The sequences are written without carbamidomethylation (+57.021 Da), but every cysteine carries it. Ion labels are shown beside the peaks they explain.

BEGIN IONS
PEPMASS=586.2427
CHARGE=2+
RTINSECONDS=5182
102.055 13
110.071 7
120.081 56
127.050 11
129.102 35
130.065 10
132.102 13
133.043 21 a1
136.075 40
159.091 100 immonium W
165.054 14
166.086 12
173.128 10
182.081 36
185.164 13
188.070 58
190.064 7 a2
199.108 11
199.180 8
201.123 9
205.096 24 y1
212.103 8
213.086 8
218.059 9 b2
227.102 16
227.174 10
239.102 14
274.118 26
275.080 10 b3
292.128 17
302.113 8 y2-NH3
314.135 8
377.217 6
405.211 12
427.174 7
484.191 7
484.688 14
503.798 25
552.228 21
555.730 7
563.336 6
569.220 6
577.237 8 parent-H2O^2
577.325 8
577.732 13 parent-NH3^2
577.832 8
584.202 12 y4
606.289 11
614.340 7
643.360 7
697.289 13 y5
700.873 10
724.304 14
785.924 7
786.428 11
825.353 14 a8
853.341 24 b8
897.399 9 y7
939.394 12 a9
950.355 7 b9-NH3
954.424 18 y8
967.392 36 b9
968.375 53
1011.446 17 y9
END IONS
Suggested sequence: CGGSLINENW and a sodium ion in place of a proton (+21.982 Da), position not fixed by the fragments (0.90)
Organism: Bos taurus | Neutral mass: 1170.471 Da

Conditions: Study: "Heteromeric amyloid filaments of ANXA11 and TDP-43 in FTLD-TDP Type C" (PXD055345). The biological material was derived from Homo sapiens. Recorded for this sample: material: prefrontal cortex, sarkosyl-insoluble filament extract; clinical group: FTLD-TDP type C; extract: sarkosyl-insoluble, chymotrypsin digest; fraction: 2. Enzyme: chymotrypsin. Run on Q Exactive Plus, fragmented with HCD.